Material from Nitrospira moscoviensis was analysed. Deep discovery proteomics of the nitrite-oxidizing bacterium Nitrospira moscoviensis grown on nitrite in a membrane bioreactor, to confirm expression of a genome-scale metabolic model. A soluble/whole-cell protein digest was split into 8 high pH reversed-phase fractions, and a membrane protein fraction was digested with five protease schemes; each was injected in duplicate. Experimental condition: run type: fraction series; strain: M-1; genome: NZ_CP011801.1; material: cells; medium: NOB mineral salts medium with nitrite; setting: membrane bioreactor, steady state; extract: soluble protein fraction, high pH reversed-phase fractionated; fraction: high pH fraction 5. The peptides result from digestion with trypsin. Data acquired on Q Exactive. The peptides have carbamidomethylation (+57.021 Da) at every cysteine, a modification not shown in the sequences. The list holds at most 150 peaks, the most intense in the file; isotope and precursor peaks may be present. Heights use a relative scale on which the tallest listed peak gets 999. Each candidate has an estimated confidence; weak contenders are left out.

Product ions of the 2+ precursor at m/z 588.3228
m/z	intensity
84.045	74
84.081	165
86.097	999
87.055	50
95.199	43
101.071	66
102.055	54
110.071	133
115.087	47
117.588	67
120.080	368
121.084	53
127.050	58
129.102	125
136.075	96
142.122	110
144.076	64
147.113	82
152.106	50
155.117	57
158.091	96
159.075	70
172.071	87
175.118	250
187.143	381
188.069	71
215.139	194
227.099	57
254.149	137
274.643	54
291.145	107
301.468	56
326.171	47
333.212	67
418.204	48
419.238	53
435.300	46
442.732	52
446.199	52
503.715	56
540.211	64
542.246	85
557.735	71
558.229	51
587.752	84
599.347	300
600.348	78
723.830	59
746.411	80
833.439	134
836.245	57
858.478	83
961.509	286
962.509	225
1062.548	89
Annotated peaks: 175.12: y1; 599.35: y5; 746.41: y6; 833.44: y7; 961.51: y9; 1062.55: y10; 215.14: b2; 158.09: y1-NH3; 254.15: b3-H2O; 187.14: a2; 159.08: internal TG; 227.10: internal PE; 326.17: internal PEV; 84.05: imm. E-H2O; 86.10: imm. L/I; 102.06: imm. E; 120.08: imm. F; 121.08: imm. F isotope; 600.35: y5 isotope; 962.51: y9 isotope
Best match: ITGASFPEVVR, near certain
Theoretical neutral mass: 1174.6346 Da | Mass error: -3.0 ppm | Matched intensity: 61% | Bonds covered: 6 of 10 | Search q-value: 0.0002 | Organism: Nitrospira moscoviensis | Measured neutral mass: 1174.631 Da | Stretches of unproven order: G3-A4, P7-V10